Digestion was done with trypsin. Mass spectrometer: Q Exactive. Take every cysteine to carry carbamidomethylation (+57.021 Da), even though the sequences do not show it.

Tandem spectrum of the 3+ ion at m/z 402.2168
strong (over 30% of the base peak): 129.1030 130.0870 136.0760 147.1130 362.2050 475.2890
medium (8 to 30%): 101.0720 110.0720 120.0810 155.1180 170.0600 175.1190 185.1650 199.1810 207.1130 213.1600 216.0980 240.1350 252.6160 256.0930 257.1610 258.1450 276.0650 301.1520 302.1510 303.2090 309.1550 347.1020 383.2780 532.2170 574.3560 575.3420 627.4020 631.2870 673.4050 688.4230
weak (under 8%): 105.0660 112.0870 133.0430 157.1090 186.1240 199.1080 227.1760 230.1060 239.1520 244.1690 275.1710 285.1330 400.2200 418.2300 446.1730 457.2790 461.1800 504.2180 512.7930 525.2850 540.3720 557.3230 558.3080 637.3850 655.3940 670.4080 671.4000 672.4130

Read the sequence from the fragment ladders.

A precursor at m/z 402.2168 with charge 3+ means a neutral mass of 1203.629 Da.

y series, C-terminal residue first, counted from water plus a proton (19.018):
y1 147.1130: +128.0952 = K
y2 275.1710: +128.0580 = Q
y3 362.2050: +87.0340 = S
y4 475.2890: +113.0840 = L/I
y5 574.3560: +99.0670 = V
The gap from the last y ion to the whole peptide (MH+) is 630.28, which corresponds to an unread stretch

b ladder from the N-terminus, baseline proton = 1.007:
b2 186.1240: +185.1167 = a gap that may be G + K (this step gives no order)
b3 301.1520: +115.0280 = D
b4 461.1800: +160.0280 = C(+57.02)
b5 532.2170: +71.0370 = A
b6 631.2870: +99.0700 = V

What the steps support is [185.1167 Da]DCAVVLSQK; they leave the rest open. L is written for L/I.

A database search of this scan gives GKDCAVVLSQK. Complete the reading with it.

Gap 185.1167 -> GK (185.116)
Whole peptide: calculated 1203.628 Da, measured 1203.629.

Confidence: secure
Assignments: 101.0720 is Imm-Q; 129.1030 is y1-H2O+; 130.0870 is y1-NH3+; 133.0430 is Imm-C(cam); 147.1130 is y1+; 186.1240 is b2+; 257.1610 is y2-H2O+; 258.1450 is y2-NH3+; 275.1710 is y2+; 301.1520 is b3+; 347.1020 is int(DCA); 362.2050 is y3+; 446.1730 is int(DCAV); 457.2790 is y4-H2O+; 461.1800 is b4+; 475.2890 is y4+; 532.2170 is b5+; 557.3230 is y5-NH3+; 574.3560 is y5+; 631.2870 is b6+